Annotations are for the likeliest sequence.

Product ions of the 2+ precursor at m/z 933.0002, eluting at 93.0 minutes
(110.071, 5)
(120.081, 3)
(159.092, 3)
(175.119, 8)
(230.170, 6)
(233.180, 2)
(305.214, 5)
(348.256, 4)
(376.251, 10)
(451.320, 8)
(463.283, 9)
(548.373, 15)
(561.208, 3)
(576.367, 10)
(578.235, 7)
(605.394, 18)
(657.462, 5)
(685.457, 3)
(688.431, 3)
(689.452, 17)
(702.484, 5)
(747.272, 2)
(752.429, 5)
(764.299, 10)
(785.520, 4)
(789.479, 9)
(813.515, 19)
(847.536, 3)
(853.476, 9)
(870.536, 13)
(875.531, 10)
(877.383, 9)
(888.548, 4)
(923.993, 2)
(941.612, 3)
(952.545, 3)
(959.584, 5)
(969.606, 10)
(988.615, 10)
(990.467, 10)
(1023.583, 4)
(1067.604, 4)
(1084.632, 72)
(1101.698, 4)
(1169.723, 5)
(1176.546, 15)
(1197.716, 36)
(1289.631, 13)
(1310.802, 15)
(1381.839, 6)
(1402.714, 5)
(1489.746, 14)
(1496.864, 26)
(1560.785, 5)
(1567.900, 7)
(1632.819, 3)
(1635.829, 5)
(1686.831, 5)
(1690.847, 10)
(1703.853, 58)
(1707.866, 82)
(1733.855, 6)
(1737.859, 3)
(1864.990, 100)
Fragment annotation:
175.119: y(1) +R
578.235: y(4) +NC(cam)E
764.299: y(6) +GE
877.383: y(7) +I
990.467: y(8) +L
1176.546: y(9) +W
1289.631: y(10) +L
1402.714: y(11) +I
1489.746: y(12) +S
376.251: b(1) +(tmtpro)-A
463.283: b(2) +S
576.367: b(3) +I
689.452: b(4) +L
875.531: b(5) +W
988.615: b(6) +L
1101.698: b(7) +I
561.208: y(4)-17
747.272: y(6)-17
348.256: a(1)
548.373: a(3)
847.536: a(5)
923.993: p-18^2
1864.990: p
159.092: imm(W)
305.214: intact tag
Proposed peptide: (tmtpro)-ASILWLIGENC(cam)ER
Reliability: very strong
Also possible: none in contention
Modifications: a TMTpro tag on the N-terminus and carbamidomethylation on C11
Molecular formula: C76[13C]7H134N20[15N]2O24S
Calculated mass: 1863.9838 Da
Mass error: +1.1 ppm
Intensity explained: 38%
Organism: Rattus norvegicus

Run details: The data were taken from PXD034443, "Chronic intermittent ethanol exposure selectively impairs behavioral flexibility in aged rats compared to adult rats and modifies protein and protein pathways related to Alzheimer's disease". Organism: Rattus norvegicus. Conditions of this sample: material: hippocampus; time: young adult (8 weeks old at start); tmt mix: ethanol gavage and water gavage rats; fraction: 15. The enzyme used for digestion was trypsin. Data acquired on Q Exactive HF.